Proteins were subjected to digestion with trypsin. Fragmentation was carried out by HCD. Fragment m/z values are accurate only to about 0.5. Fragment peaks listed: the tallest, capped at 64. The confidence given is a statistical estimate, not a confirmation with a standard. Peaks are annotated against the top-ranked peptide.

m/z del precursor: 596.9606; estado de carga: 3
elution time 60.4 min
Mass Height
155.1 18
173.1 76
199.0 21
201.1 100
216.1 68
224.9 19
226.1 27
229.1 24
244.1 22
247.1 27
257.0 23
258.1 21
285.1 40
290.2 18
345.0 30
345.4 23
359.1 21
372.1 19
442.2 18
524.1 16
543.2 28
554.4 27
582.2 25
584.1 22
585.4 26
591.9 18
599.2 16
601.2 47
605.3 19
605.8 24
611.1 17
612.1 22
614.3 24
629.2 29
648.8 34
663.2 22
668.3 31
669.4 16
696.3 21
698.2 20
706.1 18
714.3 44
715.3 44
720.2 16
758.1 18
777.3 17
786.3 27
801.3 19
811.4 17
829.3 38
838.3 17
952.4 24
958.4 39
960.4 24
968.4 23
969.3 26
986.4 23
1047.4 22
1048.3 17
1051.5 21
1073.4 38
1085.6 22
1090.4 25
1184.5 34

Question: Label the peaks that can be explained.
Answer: [(173.1, "a2"), (201.1, "b2"), (229.1, "y2-H2O"), (247.1, "y2"), (605.3, "b5"), (648.8, "b11-H2O^2"), (714.3, "b12^2"), (811.4, "b7-H2O"), (829.3, "b7"), (838.3, "y14^2"), (960.4, "y8"), (1047.4, "y9"), (1048.3, "y9 isotope"), (1184.5, "y10")]

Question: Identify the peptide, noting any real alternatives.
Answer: LSQEFHSLEDKLDLD
Posterior probability: 99%

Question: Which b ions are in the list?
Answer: b2, b5, b7 and b12.

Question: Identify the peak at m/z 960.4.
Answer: The peak at m/z 960.4 belongs to y8, i.e. the last 8 residues (LEDKLDLD), charge 1+.